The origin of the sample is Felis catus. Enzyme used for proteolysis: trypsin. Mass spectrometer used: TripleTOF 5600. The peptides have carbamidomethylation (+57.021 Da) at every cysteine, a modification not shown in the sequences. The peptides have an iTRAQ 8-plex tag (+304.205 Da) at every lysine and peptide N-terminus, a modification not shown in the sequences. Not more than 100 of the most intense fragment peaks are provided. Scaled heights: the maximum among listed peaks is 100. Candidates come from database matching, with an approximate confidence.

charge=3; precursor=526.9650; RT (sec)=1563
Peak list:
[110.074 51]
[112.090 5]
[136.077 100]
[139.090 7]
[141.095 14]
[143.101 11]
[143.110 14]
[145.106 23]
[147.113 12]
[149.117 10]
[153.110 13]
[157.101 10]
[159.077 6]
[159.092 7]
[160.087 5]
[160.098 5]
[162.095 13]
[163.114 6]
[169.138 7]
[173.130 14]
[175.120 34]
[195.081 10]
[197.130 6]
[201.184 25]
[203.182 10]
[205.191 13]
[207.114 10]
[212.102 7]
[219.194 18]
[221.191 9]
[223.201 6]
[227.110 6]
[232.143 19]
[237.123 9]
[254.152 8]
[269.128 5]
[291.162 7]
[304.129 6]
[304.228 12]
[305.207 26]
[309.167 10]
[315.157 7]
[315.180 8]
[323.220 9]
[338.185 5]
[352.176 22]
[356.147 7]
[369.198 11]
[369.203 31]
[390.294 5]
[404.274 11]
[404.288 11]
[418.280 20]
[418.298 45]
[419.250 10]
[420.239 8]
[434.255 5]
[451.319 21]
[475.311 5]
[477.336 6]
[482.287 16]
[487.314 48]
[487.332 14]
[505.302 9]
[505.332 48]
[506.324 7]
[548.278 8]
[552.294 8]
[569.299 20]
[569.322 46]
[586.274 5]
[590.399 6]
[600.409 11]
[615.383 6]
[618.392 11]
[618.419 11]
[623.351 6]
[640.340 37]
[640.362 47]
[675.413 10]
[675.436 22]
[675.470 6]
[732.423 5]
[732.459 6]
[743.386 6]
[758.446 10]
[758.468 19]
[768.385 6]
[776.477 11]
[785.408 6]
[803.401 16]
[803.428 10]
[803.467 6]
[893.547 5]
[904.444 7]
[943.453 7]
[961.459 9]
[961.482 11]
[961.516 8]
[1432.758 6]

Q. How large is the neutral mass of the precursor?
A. With 1.00728 as the proton mass, (m/z − 1.00728) × 3 = 1577.873 Da.

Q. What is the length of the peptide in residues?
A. Residues: 12.

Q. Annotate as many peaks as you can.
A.
110.074	imm(H)
136.077	imm(Y)
159.077	int(GT)
175.120	y1
232.143	y2
338.185	int(SLH)
352.176	y3-NH3
369.198	y3
418.298	b1
477.336	a2
482.287	y4
487.314	b2-H2O
505.332	b2
552.294	y5-NH3
569.322	y5
600.409	b3-H2O
618.419	b3
640.362	y6
675.436	b4
758.468	b5-H2O
776.477	b5
785.408	y7-H2O
803.428	y7
961.482	y9

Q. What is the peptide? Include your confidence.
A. LSLGTYASLHGR
Chance of being right: 99%